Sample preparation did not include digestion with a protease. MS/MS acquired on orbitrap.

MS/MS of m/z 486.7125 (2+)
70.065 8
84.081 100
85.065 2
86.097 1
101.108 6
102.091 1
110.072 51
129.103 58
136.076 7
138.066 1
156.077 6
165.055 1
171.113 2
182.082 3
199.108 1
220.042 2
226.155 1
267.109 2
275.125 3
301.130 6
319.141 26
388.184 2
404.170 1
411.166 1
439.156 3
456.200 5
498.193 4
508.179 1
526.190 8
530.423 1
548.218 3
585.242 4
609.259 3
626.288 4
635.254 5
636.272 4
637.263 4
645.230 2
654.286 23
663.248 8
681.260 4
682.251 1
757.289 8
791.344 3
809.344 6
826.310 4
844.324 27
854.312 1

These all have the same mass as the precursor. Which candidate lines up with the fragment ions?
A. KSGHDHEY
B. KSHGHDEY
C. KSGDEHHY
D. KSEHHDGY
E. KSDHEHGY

Answer: C, KSGDEHHY. Match counts for b and y ions: 4 for A, 4 for B, 9 for C, 4 for D and 4 for E.

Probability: 99%
Peak assignments:
ion	m/z
imm. K-NH3	84.081
imm. H	110.072
y7+	844.324
y2+	319.141
b6+	654.286
y6+	757.289
imm. Y	136.076
y2-H2O+	301.130
a1+	101.108
y3+	456.200
b6-H2O+	636.272
y4+	585.242
a6+	626.288
y7-H2O+	826.310
b6-NH3+	637.263
b7+	791.344
int. HH	275.125
int. GDEH	439.156
y1+	182.082
int. EH	267.109
b4+	388.184
b2-NH3+	199.108
int. EHH	404.170